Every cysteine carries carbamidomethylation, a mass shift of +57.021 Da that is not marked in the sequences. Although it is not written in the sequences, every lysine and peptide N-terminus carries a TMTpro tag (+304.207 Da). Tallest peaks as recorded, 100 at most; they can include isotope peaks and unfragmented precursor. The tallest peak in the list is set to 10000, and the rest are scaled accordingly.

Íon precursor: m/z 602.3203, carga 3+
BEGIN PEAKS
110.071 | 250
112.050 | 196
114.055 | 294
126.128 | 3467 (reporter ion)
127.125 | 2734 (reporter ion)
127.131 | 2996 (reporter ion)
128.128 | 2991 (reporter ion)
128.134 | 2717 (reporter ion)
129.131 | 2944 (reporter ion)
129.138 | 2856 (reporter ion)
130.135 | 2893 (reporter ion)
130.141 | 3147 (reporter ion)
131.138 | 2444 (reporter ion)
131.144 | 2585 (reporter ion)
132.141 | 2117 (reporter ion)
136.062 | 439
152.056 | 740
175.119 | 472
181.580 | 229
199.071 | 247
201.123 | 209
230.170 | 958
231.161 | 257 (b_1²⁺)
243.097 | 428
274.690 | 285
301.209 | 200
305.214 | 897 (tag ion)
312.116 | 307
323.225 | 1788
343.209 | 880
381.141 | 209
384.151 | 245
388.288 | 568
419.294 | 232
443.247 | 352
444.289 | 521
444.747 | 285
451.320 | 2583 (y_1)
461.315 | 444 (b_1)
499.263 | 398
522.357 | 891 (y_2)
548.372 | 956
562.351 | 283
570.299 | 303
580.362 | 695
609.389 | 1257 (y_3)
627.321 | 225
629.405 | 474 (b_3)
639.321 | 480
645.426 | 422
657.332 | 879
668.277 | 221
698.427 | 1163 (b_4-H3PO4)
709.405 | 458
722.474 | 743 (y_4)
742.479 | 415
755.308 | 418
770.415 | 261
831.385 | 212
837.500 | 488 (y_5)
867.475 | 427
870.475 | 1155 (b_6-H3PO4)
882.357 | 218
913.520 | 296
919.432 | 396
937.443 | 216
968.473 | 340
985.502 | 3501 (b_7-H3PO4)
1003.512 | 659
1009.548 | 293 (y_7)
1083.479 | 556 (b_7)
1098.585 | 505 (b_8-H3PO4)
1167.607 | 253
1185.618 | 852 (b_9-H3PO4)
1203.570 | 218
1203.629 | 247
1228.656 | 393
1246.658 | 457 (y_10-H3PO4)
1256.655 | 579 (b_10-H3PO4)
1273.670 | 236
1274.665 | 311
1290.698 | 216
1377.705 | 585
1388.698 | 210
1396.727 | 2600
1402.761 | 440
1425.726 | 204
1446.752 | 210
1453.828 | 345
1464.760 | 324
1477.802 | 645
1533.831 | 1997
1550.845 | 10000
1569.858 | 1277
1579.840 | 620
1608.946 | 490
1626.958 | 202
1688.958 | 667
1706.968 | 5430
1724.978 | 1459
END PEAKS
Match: RPAS[Phospho]GDDLSAK
Confidence in the match: confident, 99%
Calculated mass: 1803.9377 Da | Protein's organism: Mus musculus | Order not fixed by the main ion series: P2-A3, G5-D6

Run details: The sample was sourced from Mus musculus. Recorded for this sample: material: chondrocytes; extract: phosphopeptide enriched (Fe-NTA); fraction: 06. The digestion used trypsin. The measurements were made on Orbitrap Fusion Lumos.